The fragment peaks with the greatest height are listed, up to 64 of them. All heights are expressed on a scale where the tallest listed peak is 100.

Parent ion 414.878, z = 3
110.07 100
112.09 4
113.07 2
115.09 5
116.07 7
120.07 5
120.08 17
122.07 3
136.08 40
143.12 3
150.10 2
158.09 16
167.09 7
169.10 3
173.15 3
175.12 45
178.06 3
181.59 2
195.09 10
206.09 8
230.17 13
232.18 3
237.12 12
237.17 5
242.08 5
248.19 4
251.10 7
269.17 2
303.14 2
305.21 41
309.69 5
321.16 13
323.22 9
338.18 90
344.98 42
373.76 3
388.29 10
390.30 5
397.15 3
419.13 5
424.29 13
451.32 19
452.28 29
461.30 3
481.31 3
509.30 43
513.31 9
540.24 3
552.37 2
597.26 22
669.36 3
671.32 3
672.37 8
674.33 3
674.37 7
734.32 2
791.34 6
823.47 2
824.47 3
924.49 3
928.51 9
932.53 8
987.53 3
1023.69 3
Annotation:
  175.12 y(1) +R
  338.18 y(2) +Y
  540.24 y(4) +SD
  597.26 y(5) +G
  734.32 y(6) +H
  791.34 y(7) +G
  452.28 b(1) +(tmtpro)-F
  509.30 b(2) +G
  158.09 y(1)-NH3
  321.16 y(2)-NH3
  424.29 a(1)
  481.31 a(2)
  167.09 GH-CO internal
  195.09 GH internal
  397.15 HGSD internal
  110.07 imm H
  112.09 imm R-NH3
  120.08 imm F
  136.08 imm Y
  305.21 whole tag
ID: (tmtpro)-FGHGSDYR, 99%
Intensity explained: 65% | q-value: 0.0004 | Source protein: SAFB-like transcription modulator (Sltm, Q8CH25) | Position in protein: 754-761 | Organism: Mus musculus | Neutral mass: 1241.612 Da | Order taken from the database: S5-D6

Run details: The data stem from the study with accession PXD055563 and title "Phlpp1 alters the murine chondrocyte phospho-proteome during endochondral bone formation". The sample derives from Mus musculus. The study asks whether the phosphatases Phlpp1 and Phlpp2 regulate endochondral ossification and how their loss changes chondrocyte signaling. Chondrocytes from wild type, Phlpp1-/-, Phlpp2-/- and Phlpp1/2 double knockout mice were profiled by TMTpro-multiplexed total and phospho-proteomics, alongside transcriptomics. Protease: trypsin. The peptides were measured on Orbitrap Fusion Lumos.